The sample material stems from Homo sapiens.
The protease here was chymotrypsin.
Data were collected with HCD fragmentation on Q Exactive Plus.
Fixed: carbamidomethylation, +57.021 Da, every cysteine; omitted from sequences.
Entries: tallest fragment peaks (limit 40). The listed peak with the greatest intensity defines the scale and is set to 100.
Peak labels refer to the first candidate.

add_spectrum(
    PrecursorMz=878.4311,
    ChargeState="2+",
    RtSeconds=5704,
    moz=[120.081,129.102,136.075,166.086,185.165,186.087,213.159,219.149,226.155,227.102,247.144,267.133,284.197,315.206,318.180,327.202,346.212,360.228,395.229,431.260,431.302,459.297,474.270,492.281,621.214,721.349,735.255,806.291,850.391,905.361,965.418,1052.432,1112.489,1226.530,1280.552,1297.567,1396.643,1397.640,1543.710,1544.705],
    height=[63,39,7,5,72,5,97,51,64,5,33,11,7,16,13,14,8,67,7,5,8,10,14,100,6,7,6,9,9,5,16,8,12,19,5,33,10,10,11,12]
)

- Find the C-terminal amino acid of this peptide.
  Residue: phenylalanine (F).

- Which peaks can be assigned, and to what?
  y1	166.09
y2	267.13
y3	395.23
y4	492.28
y6	721.35
y7	850.39
y8	965.42
y9	1112.49
y10	1226.53
y11	1297.57
y12	1396.64
y13	1543.71
b2	213.16
b3	360.23
b4	459.30
y4-H2O	474.27
y11-NH3	1280.55
a2	185.17
a4	431.30
int AN	186.09
int VF-CO	219.15
int PK	226.16
int VF	247.14
int FVA	318.18
int PKT	327.20
int VFV	346.21
imm. F	120.08
y12 M+1	1397.64
y13 M+1	1544.71

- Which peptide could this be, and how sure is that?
  LVFVANFDENDPKTF - secure

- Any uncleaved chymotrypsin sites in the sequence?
  3: after L1, F3 and F7.